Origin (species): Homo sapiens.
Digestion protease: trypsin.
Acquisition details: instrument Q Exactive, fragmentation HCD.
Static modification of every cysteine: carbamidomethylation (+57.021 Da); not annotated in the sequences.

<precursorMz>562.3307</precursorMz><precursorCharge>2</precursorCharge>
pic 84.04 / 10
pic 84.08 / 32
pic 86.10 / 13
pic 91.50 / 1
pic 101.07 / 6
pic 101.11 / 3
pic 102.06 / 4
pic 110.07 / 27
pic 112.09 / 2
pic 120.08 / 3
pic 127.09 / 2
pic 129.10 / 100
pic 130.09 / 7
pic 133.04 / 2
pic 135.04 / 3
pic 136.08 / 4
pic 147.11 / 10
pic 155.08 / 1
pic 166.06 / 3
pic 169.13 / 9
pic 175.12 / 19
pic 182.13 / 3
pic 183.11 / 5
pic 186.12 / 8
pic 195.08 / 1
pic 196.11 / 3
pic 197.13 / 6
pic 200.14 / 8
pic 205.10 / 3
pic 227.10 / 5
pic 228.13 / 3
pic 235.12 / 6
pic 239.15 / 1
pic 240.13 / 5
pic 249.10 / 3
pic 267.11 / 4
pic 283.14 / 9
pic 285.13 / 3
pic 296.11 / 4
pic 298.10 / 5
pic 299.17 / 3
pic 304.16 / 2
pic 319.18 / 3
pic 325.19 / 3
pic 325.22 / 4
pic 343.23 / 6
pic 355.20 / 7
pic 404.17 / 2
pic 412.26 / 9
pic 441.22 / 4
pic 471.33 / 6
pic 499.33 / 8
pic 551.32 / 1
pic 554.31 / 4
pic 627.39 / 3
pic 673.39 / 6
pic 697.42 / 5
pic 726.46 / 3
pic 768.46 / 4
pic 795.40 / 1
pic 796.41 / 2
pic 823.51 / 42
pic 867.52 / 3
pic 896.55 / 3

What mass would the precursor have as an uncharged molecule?
Take the m/z, subtract 1.00728, multiply what remains by 2, and you get 1122.647 Da.

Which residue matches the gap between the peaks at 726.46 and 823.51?
The two peaks differ by 97.05; this matches proline (P), residue mass 97.05.

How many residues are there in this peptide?
Length: 10 residues.

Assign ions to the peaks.
823.51  y7
84.08  Imm-K-NH3
175.12  y1
84.04  Imm-Q-NH3
283.14  b3-H2O
412.26  y7^2
499.33  y4
101.07  Imm-Q
240.13  b5-H2O^2
325.22  internal KPV
627.39  y5
101.11  Imm-K
325.19  internal PVQ
726.46  y6
304.16  b6-H2O^2
112.09  Imm-R-NH3

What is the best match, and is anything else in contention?
DGKPVQPVKR (98%)